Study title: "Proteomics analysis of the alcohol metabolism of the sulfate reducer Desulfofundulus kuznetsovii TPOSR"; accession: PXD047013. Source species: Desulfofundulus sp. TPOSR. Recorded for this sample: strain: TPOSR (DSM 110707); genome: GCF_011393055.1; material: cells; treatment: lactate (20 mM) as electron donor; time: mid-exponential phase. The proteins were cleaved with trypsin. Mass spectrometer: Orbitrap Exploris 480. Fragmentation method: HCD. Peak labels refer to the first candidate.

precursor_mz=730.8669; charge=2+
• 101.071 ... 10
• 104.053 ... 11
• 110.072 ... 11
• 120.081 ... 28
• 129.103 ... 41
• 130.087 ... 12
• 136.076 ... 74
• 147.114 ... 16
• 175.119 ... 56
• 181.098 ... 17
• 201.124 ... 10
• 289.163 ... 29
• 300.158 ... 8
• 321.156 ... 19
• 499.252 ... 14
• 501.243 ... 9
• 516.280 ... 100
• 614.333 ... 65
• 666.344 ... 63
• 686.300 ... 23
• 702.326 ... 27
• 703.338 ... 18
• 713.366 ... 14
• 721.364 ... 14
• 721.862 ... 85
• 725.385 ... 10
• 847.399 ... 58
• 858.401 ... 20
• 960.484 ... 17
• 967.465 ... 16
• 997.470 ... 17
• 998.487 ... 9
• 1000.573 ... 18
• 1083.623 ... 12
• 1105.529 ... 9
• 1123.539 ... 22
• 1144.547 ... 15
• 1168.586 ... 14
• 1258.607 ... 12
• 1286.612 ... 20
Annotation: y1 = 175.119, y3 = 501.243, y4 = 614.333, y6 = 858.401, y10^2 = 666.344, b3 = 300.158, b7 = 847.399, b8 = 960.484, b9 = 1123.539, b10 = 1286.612, y2-NH3 = 321.156, y7-NH3 = 997.470, y8-NH3 = 1144.547, b9-H2O = 1105.529, precursor-H2O^2 = 721.862, immonium F = 120.081, immonium Y = 136.076
What it could be: {"EGLFREDLYYR": "99%"}
Theoretical neutral mass: 1459.7096 Da | Share of listed intensity explained: 56% | Bonds covered: 7 of 10 | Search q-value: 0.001 | Precursor neutral mass: 1459.719 Da | Order not fixed by the main ion series: G2-L3, F4-R5, E6-D7